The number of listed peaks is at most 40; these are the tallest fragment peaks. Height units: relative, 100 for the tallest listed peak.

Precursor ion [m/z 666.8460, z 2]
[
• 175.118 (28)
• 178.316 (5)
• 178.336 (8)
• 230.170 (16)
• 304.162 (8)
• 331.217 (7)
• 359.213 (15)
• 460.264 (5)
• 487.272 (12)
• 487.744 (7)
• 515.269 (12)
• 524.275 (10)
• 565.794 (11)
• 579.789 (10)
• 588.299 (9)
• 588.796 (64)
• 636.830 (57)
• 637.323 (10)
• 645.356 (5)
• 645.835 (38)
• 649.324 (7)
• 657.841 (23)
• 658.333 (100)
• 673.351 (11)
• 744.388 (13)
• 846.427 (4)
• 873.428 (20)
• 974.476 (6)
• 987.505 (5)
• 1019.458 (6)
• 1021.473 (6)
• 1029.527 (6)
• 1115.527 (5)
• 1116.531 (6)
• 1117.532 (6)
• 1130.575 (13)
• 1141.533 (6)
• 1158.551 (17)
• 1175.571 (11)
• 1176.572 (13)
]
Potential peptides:
1) [TMT6plex]-EQWAERER | 99%
PTMs: a TMT 6/10/11-plex tag on the N-terminus | Chemical formula: C54[13C]4H90N17[15N]O18 | Precursor error: -0.8 ppm | Backbone bonds with an ion: 7 of 7 | Protein: Apoptotic chromatin condensation inducer in the nucleus (ACIN1, Q9UKV3) | Residues: 1144-1151 | Residues the ladder does not order: none
Fragment matches:
658.333 p-NH3++
175.118 y1
657.841 p-H2O++
873.428 b5
230.170 tag ion
359.213 b1
744.388 b4
487.272 b2
515.269 b6++
673.351 b3
579.789 b7++
304.162 y2
487.744 y7++
331.217 a1
974.476 y7
1141.533 b7-NH3
1029.527 b6
460.264 y3
645.356 a3
846.427 y6

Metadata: Taxonomy: Homo sapiens. The sample: material: cultured cells. Cleavage enzyme: trypsin. Fragmentation was carried out by HCD, with Orbitrap Fusion Lumos as the instrument.